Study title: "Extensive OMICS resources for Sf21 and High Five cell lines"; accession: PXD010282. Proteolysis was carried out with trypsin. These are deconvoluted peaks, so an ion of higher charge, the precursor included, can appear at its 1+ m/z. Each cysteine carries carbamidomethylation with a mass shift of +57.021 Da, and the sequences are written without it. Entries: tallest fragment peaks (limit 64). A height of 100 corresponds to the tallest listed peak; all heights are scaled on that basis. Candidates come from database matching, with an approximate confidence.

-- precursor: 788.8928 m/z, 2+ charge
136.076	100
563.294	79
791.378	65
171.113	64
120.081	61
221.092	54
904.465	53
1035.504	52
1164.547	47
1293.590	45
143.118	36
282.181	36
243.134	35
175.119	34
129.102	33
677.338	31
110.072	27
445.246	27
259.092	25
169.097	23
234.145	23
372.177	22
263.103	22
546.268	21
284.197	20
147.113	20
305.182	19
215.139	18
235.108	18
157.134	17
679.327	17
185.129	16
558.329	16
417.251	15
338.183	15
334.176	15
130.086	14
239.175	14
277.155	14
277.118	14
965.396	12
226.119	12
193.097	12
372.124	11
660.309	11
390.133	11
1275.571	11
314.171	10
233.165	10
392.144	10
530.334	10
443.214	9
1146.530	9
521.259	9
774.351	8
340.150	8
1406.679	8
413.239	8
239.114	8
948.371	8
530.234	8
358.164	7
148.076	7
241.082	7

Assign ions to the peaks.
136.076 -> imm. Y, 143.118 -> a2, 157.134 -> internal AI-CO, 171.113 -> b2, 175.119 -> y1, 185.129 -> internal AI, 215.139 -> internal IE-CO, 226.119 -> internal PQ, 241.082 -> internal EE-H2O, 243.134 -> internal IE, 259.092 -> internal EE, 284.197 -> b3, 314.171 -> internal AIE, 338.183 -> y2, 372.124 -> internal EEM-H2O, 372.177 -> internal IEE, 390.133 -> internal EEM, 413.239 -> b4, 443.214 -> internal AIEE, 546.268 -> y4-NH3, 563.294 -> y4, 660.309 -> y5-NH3, 677.338 -> y5, 774.351 -> y6-NH3, 791.378 -> y6, 904.465 -> y7, 1035.504 -> y8, 1146.530 -> y9-H2O, 1164.547 -> y9, 1275.571 -> y10-H2O, 1293.590 -> y10, 1406.679 -> y11

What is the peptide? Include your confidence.
VAIEEMLNNPQYR, 99%

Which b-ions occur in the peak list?
b2, b3 and b4.

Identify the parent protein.
LOW QUALITY PROTEIN: uncharacterized protein LOC118277900 (LOC118277900, A0A9R0DYU8, Spodoptera frugiperda), residues 420 to 432.

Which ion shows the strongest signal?
m/z 136.076 is due to imm. Y, that is, the immonium ion of tyrosine.

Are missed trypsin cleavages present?
Missed sites: 0.